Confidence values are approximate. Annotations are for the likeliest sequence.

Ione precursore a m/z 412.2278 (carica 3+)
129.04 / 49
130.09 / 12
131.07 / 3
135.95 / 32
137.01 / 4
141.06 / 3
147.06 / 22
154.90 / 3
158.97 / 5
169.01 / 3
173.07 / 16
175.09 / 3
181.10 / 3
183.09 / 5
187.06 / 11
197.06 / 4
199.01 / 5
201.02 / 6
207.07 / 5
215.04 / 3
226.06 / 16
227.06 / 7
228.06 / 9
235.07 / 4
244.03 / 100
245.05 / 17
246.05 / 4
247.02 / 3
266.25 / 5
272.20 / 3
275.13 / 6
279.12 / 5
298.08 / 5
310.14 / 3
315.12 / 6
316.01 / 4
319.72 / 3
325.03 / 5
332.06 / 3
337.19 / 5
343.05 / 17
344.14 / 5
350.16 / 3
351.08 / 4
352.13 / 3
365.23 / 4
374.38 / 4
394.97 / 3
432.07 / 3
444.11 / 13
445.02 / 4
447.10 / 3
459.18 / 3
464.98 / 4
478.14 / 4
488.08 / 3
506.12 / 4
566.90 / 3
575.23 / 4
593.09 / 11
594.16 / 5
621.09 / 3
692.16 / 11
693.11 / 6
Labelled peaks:
147.06 → y1 +K
173.07 → b2 +TA
129.04 → y1-H2O
226.06 → b3-H2O
187.06 → y3 2+ or b4 2+
244.03 → b3 or b5 2+
Peptide candidates: {"TAAENEFVLLK": "80%", "VKGEYDVTVPK": "10%"}

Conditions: The sample analysed here came from Homo sapiens. The sample: run type: fraction series; material: subcutaneous adipose tissue; fraction: gel slice 1. The proteins had been digested by trypsin. Measurements were performed with Orbitrap Fusion Lumos as the instrument. Fragment masses are of low resolution, good to about 0.5 m/z.